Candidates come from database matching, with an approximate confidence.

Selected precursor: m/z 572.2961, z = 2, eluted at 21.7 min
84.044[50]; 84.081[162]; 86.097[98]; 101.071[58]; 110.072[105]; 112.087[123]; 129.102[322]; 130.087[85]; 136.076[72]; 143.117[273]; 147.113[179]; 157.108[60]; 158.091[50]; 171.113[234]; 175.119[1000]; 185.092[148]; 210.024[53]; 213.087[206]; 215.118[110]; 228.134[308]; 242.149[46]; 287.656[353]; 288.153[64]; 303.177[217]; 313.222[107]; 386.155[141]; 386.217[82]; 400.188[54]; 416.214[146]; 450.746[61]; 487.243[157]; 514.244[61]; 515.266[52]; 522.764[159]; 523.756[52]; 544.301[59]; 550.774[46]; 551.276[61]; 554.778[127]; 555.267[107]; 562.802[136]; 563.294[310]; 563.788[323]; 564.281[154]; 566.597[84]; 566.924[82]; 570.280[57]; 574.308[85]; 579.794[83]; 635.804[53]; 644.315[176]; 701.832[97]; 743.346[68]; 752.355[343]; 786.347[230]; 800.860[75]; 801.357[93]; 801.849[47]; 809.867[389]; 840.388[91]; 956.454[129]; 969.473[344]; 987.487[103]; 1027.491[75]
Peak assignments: 175.119 = y1+ | 574.308 = y4+ | 487.243 = y9++ | 522.764 = y10++ | 171.113 = b2+ | 228.134 = b3+ | 969.473 = b10+ | 157.108 = y1-H2O+ | 158.091 = y1-NH3+ | 786.347 = y7-NH3+ | 956.454 = y9-NH3+ | 1027.491 = y10-NH3+ | 514.244 = y10-NH3++ | 143.117 = a2+ | 563.294 = precursor-H2O++ | 563.788 = precursor-NH3++ | 242.149 = internal AGL | 84.044 = immonium Q-NH3 | 86.097 = immonium L/I | 101.071 = immonium Q | 112.087 = immonium R-NH3
Best hit: VAGLGGDRQDR
Match confidence: very high, 99%
Modified residues: none
Formula: C45H78N18O17
Explained intensity: 44%
Backbone bonds with an ion: 5 of 10
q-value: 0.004
Protein: Sorting nexin 1 (SNX1, D8LM83)
Organism: Ectocarpus siliculosus
Observed mass: 1142.578 Da

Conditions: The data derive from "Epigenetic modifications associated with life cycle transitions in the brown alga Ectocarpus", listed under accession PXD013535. Sample origin: Ectocarpus siliculosus. Proteins were cut into peptides with trypsin. Setup: Q Exactive HF-X, HCD.